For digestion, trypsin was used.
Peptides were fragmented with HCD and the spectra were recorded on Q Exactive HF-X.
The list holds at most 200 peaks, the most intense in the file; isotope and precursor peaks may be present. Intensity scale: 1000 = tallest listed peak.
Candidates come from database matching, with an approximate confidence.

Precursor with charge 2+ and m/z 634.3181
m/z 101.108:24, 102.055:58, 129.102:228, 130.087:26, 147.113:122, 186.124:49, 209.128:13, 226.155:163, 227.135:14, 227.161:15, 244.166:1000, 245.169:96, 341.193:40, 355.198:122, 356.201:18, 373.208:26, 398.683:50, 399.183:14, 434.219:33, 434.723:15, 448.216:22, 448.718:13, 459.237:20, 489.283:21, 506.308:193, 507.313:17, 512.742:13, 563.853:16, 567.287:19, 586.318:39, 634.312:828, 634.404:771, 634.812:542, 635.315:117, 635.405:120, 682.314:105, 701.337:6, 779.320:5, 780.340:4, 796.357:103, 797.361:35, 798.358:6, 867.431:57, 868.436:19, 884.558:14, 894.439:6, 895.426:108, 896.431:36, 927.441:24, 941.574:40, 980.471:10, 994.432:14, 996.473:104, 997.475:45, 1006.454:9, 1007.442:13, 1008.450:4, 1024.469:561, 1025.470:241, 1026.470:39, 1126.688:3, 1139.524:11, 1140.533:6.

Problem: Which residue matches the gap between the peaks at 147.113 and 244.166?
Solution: Measured gap 97.053 versus residue mass 97.053: a match to proline (P).

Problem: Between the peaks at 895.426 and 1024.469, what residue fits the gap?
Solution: The gap comes to 129.043. The residue that fits is glutamate (E), residue mass 129.043.

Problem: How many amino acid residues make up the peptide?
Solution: The peptide has 11 residues.

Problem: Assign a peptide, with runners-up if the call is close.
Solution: SPRPEDNVEPK
Reliability: firm, 99%
Alternative assignments: none in contention

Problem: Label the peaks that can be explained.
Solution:
| m/z | ion |
|---|---|
| 101.108 | imm. K |
| 102.055 | imm. E |
| 129.102 | y1-H2O+ |
| 130.087 | y1-NH3+ |
| 147.113 | y1+ |
| 226.155 | y2-H2O+ |
| 244.166 | y2+ |
| 245.169 | y2+ 13C |
| 341.193 | b3+ |
| 355.198 | y3-H2O+ |
| 356.201 | y3-H2O+ 13C |
| 373.208 | y3+ |
| 398.683 | b7++ |
| 399.183 | b7++ 13C |
| 448.216 | b8++ |
| 448.718 | b8++ 13C |
| 512.742 | b9++ |
| 567.287 | b5+ |
| 586.318 | y5+ |
| 682.314 | b6+ |
| 796.357 | b7+ |
| 797.361 | b7+ 13C |
| 798.358 | b7+ 13C2 |
| 867.431 | a8+ |
| 868.436 | a8+ 13C |
| 895.426 | b8+ |
| 896.431 | b8+ 13C |
| 927.441 | y8+ |
| 996.473 | a9+ |
| 997.475 | a9+ 13C |
| 1006.454 | b9-H2O+ |
| 1007.442 | b9-NH3+ |
| 1008.450 | b9-NH3+ 13C |
| 1024.469 | b9+ |
| 1025.470 | b9+ 13C |
| 1026.470 | b9+ 13C2 |